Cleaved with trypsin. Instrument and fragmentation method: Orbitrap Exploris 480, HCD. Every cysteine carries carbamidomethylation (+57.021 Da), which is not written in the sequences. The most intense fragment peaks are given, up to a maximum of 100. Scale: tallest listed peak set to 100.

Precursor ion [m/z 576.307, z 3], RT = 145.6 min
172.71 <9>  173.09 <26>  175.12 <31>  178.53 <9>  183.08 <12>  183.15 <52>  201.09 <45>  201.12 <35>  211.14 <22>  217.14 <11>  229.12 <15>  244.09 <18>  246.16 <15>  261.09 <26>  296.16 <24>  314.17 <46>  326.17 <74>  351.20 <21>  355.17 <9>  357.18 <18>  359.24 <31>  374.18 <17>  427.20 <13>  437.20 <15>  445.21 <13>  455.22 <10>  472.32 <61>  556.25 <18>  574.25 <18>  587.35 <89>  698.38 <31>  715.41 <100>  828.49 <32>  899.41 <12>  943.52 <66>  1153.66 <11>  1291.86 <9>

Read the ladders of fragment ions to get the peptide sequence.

The precursor sits at m/z 576.307 with charge 3+, so the neutral mass is 1725.899 Da.

y ladder, starting at 19.018 for water plus a proton, read from the C-terminus:
y1 175.12: +156.10 = R
y2 246.16: +71.04 = A
y3 359.24: +113.08 = L/I
y4 472.32: +113.08 = L/I
y5 587.35: +115.03 = D
y6 715.41: +128.06 = Q
y7 828.49: +113.08 = L/I
y8 943.52: +115.03 = D
y10 1153.66: +210.14 = a gap that fits L/I + P (order open)
Taking the last y ion from MH+ leaves 573.25 = a stretch of undetermined residues

From the N-terminus, the b series, with one proton (1.007) as its origin:
b2 201.09: +200.08 = a gap that fits A + E (order open)
b3 314.17: +113.08 = L/I
b4 445.21: +131.04 = M
b5 574.25: +129.04 = E
b ion 899.41: +325.16 = a stretch of undetermined residues

Result: <200.08>LME<210.14>DLQDLLAR, incomplete where a mass is shown. L = Leu or Ile.

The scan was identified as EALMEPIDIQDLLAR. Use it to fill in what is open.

200.08 Da is EA, whose residues add up to 200.080.
210.14 Da is PI, whose residues add up to 210.137.
The peptide's calculated mass is 1725.897 Da.

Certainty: 0.99
Marked peaks:
m/z 175.12: y1
m/z 246.16: y2
m/z 359.24: y3
m/z 472.32: y4
m/z 587.35: y5
m/z 715.41: y6
m/z 828.49: y7
m/z 943.52: y8
m/z 1153.66: y10
m/z 201.09: b2
m/z 314.17: b3
m/z 445.21: b4
m/z 574.25: b5
m/z 899.41: b8
m/z 698.38: y6-17
m/z 183.08: b2-18
m/z 296.16: b3-18
m/z 427.20: b4-18
m/z 173.09: a2
m/z 183.15: internal-PI-28
m/z 211.14: internal-PI
m/z 244.09: internal-QD
m/z 261.09: internal-ME
m/z 326.17: internal-PID
m/z 357.18: internal-DIQ
m/z 374.18: internal-LME